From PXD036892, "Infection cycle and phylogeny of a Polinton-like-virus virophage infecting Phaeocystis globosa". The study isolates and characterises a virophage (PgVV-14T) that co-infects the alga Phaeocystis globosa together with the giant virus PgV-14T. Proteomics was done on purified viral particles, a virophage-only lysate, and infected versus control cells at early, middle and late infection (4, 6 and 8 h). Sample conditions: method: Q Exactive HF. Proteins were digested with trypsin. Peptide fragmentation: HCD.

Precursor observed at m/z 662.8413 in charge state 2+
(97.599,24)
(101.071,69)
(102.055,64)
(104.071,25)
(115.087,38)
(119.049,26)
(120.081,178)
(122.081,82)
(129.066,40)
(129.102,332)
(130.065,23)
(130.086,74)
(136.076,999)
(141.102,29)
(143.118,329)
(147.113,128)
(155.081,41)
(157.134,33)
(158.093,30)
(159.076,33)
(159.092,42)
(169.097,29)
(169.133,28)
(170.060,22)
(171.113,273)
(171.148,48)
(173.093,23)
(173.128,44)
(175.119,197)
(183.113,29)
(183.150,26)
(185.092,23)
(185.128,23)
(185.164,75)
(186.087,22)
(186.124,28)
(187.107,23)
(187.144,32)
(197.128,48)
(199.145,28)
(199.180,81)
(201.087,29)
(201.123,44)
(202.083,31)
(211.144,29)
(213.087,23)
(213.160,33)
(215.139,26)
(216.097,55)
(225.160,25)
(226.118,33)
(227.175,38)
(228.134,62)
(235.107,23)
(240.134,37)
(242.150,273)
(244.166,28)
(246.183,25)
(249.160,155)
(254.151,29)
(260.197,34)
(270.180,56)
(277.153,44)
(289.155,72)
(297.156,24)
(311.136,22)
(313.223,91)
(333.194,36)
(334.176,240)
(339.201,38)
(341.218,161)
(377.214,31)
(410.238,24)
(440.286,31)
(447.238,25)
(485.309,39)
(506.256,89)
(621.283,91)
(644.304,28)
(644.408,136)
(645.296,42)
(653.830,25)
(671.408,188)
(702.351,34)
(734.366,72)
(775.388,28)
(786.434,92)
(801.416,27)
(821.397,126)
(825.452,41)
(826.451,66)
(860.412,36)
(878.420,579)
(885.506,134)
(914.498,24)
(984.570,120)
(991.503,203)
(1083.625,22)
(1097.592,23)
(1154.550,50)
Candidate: GLYLGSLDETTR 99%
Elemental formula: C57H93N15O21 | Error: +0.8 ppm | Explained intensity: 47% | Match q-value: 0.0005 | From protein: Glutamate-1-semialdehyde 2,1-aminomutase (PANT1444_LOCUS8725, A0A7S0HM76)
Peak labels: 136.076 Imm-Y | 878.420 y8 | 143.118 a2 | 171.113 b2 | 334.176 b3 | 991.503 y9 | 175.119 y1 | 249.160 LY-28 internal | 821.397 y7 | 621.283 y5 | 506.256 y4 | 734.366 y6 | 102.055 Imm-E | 201.123 SL internal | 277.153 LY internal | 173.128 SL-28 internal | 860.412 y8-18 | 377.214 y3 | 158.093 y1-17 | 183.113 SL-18 internal | 801.416 b8-18 | 653.830 precursor-18^2+